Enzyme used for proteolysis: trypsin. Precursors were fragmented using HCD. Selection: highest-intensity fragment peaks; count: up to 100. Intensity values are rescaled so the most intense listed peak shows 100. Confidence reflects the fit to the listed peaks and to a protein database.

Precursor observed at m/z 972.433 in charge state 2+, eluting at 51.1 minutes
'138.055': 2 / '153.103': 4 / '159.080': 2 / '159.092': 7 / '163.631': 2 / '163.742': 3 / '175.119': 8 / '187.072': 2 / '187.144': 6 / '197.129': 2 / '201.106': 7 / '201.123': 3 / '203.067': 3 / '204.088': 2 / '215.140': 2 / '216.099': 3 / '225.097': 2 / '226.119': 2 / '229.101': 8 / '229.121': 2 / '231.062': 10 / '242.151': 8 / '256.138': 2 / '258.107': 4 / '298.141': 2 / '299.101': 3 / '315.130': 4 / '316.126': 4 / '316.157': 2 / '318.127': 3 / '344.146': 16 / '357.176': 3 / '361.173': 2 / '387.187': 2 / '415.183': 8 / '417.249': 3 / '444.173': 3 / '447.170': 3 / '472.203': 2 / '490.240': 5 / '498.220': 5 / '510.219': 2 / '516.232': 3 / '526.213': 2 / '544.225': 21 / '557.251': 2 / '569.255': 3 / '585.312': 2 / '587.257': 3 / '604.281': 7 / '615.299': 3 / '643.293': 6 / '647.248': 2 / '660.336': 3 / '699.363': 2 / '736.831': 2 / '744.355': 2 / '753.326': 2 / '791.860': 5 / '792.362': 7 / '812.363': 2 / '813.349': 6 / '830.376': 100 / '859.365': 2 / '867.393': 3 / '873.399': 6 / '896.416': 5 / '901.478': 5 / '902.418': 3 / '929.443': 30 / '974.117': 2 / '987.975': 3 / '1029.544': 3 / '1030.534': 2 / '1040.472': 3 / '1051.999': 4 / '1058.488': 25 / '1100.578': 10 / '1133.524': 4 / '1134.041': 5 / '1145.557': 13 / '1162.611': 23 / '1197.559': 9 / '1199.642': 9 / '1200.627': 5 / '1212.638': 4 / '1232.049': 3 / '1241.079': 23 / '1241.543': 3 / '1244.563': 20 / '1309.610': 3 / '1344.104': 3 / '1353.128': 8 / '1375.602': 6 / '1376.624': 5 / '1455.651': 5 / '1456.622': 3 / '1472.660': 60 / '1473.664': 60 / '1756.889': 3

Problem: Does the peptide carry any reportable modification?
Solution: None to report.

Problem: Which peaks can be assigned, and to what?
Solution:
y1 +R: 175.119
y5: 490.240
y6 +N: 604.281
y8 +PE: 830.376
y9 +V: 929.443
y10 +E: 1058.488
y11 +W: 1244.563
y12 +M: 1375.602
y13 +P: 1472.660
y13++: 736.831
b2 +DD: 231.062
b3 +I: 344.146
b4 +Q: 472.203
b5 +P: 569.255
y6-NH3: 587.257
y8-H2O: 812.363
y8-NH3: 813.349
y10-H2O: 1040.472
y13-NH3: 1455.651
y14-H2O++: 791.860
a2: 203.067
internal VP: 197.129
internal PM-CO: 201.106
internal DI-CO: 201.123
internal QP: 226.119
internal PM: 229.101
internal DI: 229.121
internal IQ: 242.151
internal NSN: 316.126
internal MW: 318.127
internal DIQ: 357.176
internal PMW: 415.183
internal MWE: 447.170
internal PMWE: 544.225
internal PMWEV: 643.293
immonium W: 159.092
y14-H2O++ 13C: 792.362
y13 13C: 1473.664

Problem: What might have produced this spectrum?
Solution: DDIQPMWEVPENSNGGR (confident)

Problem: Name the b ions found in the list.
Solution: b2, b3, b4 and b5.